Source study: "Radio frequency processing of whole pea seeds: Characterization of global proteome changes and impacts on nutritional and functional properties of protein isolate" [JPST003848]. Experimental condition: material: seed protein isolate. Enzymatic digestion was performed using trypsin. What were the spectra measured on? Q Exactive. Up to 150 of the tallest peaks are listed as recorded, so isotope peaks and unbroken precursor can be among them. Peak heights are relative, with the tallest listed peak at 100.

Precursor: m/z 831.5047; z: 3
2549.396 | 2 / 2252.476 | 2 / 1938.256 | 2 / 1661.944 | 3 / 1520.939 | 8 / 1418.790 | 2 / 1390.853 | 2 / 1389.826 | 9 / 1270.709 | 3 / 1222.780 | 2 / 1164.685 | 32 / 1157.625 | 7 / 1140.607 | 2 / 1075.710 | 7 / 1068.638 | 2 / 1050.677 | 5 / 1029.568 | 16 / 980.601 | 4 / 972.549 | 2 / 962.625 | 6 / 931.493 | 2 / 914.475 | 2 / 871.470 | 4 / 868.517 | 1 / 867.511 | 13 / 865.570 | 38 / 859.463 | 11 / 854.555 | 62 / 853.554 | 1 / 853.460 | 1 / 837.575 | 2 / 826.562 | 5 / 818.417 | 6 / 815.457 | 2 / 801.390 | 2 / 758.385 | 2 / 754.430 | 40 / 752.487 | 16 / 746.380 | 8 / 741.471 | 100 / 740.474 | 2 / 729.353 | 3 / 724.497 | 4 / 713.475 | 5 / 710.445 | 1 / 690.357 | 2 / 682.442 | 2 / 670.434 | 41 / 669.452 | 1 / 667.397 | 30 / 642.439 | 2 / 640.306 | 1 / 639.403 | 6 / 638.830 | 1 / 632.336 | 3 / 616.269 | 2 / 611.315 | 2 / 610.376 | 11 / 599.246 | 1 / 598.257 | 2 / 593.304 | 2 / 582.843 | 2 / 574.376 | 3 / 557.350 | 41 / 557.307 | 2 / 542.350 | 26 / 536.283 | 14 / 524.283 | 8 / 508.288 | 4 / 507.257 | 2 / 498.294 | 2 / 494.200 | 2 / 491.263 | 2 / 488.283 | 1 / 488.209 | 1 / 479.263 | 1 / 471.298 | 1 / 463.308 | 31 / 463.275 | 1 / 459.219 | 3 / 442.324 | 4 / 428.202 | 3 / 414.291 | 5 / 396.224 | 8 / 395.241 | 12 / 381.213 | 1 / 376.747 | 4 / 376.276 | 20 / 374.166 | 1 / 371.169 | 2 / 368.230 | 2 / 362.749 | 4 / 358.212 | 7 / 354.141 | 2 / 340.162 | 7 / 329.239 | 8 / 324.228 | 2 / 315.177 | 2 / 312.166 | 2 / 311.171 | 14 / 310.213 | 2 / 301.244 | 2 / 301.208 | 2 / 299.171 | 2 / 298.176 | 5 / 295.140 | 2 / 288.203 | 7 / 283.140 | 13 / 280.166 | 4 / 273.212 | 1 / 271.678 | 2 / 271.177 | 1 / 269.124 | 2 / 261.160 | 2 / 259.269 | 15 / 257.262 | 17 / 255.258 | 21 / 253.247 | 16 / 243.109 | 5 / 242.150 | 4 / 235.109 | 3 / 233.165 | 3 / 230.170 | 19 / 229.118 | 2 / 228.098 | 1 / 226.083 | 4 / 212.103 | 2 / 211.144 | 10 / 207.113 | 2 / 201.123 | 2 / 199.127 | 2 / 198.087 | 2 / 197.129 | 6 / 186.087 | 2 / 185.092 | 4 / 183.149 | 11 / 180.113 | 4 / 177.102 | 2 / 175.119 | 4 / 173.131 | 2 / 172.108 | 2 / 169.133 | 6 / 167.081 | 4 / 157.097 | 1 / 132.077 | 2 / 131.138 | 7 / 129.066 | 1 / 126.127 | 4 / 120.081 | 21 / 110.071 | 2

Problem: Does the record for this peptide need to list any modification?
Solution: Yes, list a TMT 6/10/11-plex tag on the N-terminus.

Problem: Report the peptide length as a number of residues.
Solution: 21 residues long.

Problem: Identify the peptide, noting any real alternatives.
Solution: {"(+229.16)-ALQPILPIFLQGLINGSAELR": "90%"}

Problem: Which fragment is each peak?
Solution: 175.119 (y1); 288.203 (y2); 488.283 (y4); 632.336 (y6); 746.380 (y7); 859.463 (y8); 972.549 (y9); 1029.568 (y10); 1157.625 (y11); 1270.709 (y12); 301.208 (b1); 414.291 (b2); 542.350 (b3); 639.403 (b4); 752.487 (b5); 865.570 (b6); 962.625 (b7); 1075.710 (b8); 1222.780 (b9); 1520.939 (b12); 271.177 (y2-NH3); 557.307 (y5-H2O); 729.353 (y7-NH3); 1140.607 (y11-NH3); 273.212 (a1); 724.497 (a5); 837.575 (a6); 299.171 (internal LQG); 324.228 (internal PIL); 358.212 (internal PIF); 471.298 (internal LPIF); 120.081 (imm F); 230.170 (intact tag); 126.127 (reporter ion); 131.138 (reporter ion)